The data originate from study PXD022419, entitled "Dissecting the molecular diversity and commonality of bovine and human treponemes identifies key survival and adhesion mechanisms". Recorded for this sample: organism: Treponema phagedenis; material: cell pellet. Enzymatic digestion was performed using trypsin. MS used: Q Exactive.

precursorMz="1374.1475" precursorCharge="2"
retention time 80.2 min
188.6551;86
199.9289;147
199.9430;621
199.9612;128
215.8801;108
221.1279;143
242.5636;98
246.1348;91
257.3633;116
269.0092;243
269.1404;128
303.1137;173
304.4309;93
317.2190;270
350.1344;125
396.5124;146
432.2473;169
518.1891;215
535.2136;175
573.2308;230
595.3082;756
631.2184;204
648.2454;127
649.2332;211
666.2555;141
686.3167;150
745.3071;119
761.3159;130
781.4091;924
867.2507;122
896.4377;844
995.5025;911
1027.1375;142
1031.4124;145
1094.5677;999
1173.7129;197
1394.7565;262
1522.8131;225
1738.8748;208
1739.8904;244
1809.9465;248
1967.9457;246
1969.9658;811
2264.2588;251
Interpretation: TFDNGMIC[+57.0215]ASEQSVIVVDSVYDAVK (strong)
PTMs: carbamidomethylation on C8; Monoisotopic mass: 2746.2830 Da; Intensity explained: 51%; Backbone bonds with an ion: 9 of 24; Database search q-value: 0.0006; Protein match: Aldehyde-alcohol dehydrogenase (adhE, A0A0B7H3C5); Protein positions: 239-263; Measured neutral mass: 2746.280 Da; Residues the ladder does not order: T1-G5, I7-I15, S19-V20, A23-K25
Matched peaks:
317.22	y3
432.25	y4
595.31	y5
781.41	y7
896.44	y8
995.50	y9
1094.57	y10
535.21	b5
666.26	b6
518.19	b5-NH3
648.25	b6-H2O
649.23	b6-NH3
221.13	a2
303.11	NGM internal
350.13	YDA internal